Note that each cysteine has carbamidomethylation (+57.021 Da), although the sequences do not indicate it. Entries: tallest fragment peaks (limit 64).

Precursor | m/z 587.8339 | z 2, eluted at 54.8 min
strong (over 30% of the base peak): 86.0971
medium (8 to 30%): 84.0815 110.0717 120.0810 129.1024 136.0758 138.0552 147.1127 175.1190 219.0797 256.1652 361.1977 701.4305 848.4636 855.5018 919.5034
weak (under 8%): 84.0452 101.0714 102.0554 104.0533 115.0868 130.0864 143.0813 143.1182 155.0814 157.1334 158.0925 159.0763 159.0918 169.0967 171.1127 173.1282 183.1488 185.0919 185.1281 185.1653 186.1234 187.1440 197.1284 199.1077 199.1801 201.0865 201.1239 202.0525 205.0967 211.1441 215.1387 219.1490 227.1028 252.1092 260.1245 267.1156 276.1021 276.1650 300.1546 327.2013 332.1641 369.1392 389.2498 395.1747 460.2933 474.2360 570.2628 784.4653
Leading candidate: AAIAM[+15.9949]IQALTR (prob. 0.99)
Modifications: oxidation on M5; Formula: C50H91N15O15S; Calculated mass: 1173.6540 Da; Intensity explained: 46%; Bonds covered: 8 of 10; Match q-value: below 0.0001; From protein: Polyribonucleotide nucleotidyltransferase (pnp, Q1DAM1); Organism: Myxococcus xanthus; Neutral mass: 1173.653 Da; Order taken from the database: I6-Q7
Fragment annotation: 84.0452 Q-NH3 immonium, 86.0971 L/I immonium, 101.0714 Q immonium, 104.0533 M immonium, 115.0868 a2, 143.0813 b2, 158.0925 y1-NH3, 175.1190 y1, 256.1652 b3, 276.1650 y2, 327.2013 b4, 332.1641 int(IAM[+15.9949]), 389.2498 y3, 460.2933 y4, 474.2360 b5, 701.4305 y6, 784.4653 y7-CH4SO, 848.4636 y7, 855.5018 y8-CH4SO, 919.5034 y8

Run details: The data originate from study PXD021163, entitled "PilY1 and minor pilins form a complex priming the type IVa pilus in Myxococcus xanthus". The analysed material came from Myxococcus xanthus DK 1622. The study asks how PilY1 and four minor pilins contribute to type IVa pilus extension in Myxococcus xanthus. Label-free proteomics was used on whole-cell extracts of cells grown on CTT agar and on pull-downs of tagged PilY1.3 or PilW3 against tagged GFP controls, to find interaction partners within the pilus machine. Sample conditions: strain: DK1622 derivative. Digestion protease: trypsin. The spectra were recorded on Q Exactive.